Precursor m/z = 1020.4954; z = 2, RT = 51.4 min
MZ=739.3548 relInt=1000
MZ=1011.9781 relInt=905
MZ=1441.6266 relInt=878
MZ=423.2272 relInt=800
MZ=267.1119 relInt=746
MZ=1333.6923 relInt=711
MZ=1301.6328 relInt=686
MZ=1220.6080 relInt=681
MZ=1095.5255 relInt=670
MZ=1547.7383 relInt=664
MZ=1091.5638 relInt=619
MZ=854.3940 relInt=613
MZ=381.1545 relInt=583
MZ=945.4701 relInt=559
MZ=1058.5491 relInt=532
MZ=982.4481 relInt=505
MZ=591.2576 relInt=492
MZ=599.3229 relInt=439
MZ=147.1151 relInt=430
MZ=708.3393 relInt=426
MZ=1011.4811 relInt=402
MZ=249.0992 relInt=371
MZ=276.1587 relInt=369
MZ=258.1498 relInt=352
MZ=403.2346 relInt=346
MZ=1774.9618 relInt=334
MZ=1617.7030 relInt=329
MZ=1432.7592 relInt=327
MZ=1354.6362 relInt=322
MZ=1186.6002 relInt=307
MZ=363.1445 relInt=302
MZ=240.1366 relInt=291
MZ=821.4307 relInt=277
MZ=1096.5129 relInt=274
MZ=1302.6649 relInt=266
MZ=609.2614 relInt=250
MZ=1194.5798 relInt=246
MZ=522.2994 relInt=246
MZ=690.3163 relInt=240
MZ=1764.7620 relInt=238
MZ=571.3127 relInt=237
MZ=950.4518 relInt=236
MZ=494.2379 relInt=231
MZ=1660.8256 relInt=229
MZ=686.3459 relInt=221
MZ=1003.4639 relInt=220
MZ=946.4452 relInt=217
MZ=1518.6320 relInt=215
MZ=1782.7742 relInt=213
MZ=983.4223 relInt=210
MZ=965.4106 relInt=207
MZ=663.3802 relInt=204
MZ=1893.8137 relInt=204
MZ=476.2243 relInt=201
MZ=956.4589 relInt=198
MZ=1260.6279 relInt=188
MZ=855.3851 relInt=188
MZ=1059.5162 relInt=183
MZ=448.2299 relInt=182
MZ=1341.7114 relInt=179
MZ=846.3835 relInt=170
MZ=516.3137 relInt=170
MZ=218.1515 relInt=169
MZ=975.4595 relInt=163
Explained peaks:
  147.1151 y1
  276.1587 y2
  423.2272 y3
  522.2994 y4
  739.3548 y6
  982.4481 y8
  1095.5255 y9
  1194.5798 y10
  1354.6362 y11
  1441.6266 y12
  956.4589 y18^2+
  258.1498 b2
  599.3229 b7
  686.3459 b8
  846.3835 b9
  945.4701 b10
  1058.5491 b11
  1186.6002 b12
  1301.6328 b13
  965.4106 y8-NH3
  854.3940 y16-H2O^2+
  240.1366 b2-H2O
  1011.4811 prec-H2O^2+
  1011.9781 prec-NH3^2+
Interpretation: KEGGGGISC(cam)VLQDGC(cam)VFEK
Probability: 99%
Modified residues: carbamidomethylation on C9 and carbamidomethylation on C15; Theoretical neutral mass: 2038.9452 Da; Mass error: +15.2 ppm; Matched intensity: 48%; Source protein: Oxygen-dependent coproporphyrinogen-III oxidase, mitochondrial (CPOX, P36551); Order taken from the database: G3-I7, G14-C15

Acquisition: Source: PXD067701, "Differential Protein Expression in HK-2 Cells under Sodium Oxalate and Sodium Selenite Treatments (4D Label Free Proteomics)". The sample derives from Homo sapiens. The sample: strain: HK-2; material: cells; treatment: sodium oxalate. Cleaved with trypsin. The fragmentation method was HCD, and the measurements were made on Q Exactive.